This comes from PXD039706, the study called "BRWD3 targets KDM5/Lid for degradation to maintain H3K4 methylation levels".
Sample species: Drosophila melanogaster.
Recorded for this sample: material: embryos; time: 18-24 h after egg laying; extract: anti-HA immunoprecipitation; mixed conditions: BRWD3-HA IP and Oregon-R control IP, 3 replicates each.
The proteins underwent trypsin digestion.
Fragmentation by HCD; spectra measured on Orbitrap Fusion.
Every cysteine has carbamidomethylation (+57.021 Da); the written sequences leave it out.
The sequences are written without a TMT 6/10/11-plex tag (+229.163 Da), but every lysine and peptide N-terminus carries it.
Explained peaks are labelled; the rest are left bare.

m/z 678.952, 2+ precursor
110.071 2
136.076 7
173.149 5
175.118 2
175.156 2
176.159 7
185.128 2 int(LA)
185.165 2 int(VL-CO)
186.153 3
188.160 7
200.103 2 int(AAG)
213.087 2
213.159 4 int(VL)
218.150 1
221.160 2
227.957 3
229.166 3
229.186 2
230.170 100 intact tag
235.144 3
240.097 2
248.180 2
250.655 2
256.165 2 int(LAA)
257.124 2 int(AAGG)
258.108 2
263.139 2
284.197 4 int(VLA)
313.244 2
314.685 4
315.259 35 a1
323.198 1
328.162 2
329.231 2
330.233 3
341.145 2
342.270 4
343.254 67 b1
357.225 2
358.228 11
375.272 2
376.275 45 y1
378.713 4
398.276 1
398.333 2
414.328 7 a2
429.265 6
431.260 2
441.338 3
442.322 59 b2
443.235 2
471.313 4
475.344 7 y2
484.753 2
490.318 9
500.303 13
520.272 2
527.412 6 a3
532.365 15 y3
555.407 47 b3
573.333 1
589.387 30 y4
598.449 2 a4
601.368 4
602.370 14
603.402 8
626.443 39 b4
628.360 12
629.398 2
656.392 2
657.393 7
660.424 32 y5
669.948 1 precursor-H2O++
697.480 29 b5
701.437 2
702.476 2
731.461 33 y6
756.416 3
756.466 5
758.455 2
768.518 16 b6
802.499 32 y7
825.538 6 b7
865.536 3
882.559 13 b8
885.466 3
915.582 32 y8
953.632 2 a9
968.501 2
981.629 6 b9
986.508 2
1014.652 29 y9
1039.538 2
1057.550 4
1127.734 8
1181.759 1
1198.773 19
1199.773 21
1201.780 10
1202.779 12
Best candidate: IVLAAAGGVK - 99%
PTMs: only the fixed ones; Chemical formula: C57[13C]8H115N13[15N]2O15; Calculated mass: 1355.8906 Da; Intensity explained: 70%; Cleavages seen: 9 of 9; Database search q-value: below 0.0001; Source protein: Mitochondrial-processing peptidase subunit beta (UQCR-C1, Q9VFF0); Residues: 222-231; Residues the ladder does not order: none